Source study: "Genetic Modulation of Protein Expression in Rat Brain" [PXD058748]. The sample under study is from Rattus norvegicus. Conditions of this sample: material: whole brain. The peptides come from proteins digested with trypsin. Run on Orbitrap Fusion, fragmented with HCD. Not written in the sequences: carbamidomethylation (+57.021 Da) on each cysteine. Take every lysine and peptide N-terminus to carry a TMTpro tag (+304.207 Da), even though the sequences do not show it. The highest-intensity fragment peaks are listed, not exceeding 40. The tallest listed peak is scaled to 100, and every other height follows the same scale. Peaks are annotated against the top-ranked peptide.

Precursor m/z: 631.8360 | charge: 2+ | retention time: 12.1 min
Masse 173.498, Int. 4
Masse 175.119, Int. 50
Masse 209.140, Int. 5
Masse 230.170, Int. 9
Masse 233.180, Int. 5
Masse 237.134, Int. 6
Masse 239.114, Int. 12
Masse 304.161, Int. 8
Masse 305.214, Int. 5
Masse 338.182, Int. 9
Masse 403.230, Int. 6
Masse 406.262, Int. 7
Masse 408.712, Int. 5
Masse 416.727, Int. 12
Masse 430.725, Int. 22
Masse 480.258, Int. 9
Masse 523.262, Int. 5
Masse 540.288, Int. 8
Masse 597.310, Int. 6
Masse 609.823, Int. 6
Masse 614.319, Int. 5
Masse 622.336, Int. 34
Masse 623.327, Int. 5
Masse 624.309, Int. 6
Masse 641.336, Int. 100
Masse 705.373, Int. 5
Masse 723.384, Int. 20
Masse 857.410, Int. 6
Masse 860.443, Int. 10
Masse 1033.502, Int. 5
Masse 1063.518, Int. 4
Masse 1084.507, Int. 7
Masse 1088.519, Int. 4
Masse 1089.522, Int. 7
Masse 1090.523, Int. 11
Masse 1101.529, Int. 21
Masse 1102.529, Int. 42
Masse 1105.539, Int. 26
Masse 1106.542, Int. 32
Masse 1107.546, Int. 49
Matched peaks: 175.119 -> y1+ | 209.140 -> int HV-CO | 237.134 -> int HV | 239.114 -> int TH | 304.161 -> y2+ | 305.214 -> tag ion | 338.182 -> int THV | 403.230 -> y3+ | 406.262 -> b1+ | 430.725 -> b5++ | 480.258 -> b6++ | 523.262 -> y4-NH3+ | 540.288 -> y4+ | 622.336 -> b3+ | 623.327 -> parent-NH3++ | 624.309 -> y5-NH3+ | 641.336 -> y5+ | 705.373 -> b4-H2O+ | 723.384 -> b4+ | 857.410 -> y7+ | 860.443 -> b5+
Best match: TTDTHVER (prob. 99%)
Modifications: only the fixed ones; Molecular formula: C46[13C]7H88N14[15N]2O19; Calculated mass: 1261.6587 Da; Precursor mass error: -1.0 ppm; Backbone bonds with an ion: 6 of 7; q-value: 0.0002; Protein: Tyrosine-protein phosphatase non-receptor type 23 (Ptpn23, O88902); Protein positions: 1188-1195; Species: Rattus norvegicus; Order not shown by the fragments: T2-D3